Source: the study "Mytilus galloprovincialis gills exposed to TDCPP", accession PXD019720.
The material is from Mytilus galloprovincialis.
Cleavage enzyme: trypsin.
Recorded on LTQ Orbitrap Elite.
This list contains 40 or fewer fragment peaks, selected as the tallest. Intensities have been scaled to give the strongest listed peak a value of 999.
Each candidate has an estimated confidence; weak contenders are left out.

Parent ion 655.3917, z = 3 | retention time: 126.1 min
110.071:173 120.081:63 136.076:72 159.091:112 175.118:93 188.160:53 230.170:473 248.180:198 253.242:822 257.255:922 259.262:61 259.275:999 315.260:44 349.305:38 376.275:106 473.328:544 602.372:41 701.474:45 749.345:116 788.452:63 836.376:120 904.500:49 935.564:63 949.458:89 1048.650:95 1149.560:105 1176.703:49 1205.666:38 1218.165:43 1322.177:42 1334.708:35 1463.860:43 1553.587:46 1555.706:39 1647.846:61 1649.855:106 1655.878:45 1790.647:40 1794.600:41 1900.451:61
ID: [+229.1629]-NK[+229.1629]FSIQWEPK[+229.1629]
P(correct): 99%
Mods: a TMT 6/10/11-plex tag on the N-terminus, a TMT 6/10/11-plex tag on K2 and a TMT 6/10/11-plex tag on K10
Bond coverage: 7 of 9
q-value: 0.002
From protein: MD-2-related lipid-recognition domain-containing protein (MGAL_10B057999, A0A8B6HSA5)
Species: Mytilus galloprovincialis
Neutral mass: 1963.153 Da
Residues the ladder does not order: N1-K2, F3-S4
Matched peaks: 473.33 is y2; 230.17 is intact tag; 159.09 is immonium W; 376.28 is y1; 1048.65 is b5; 120.08 is immonium F; 935.56 is b4; 788.45 is y4; 1176.70 is b6; 701.47 is b2; 602.37 is y3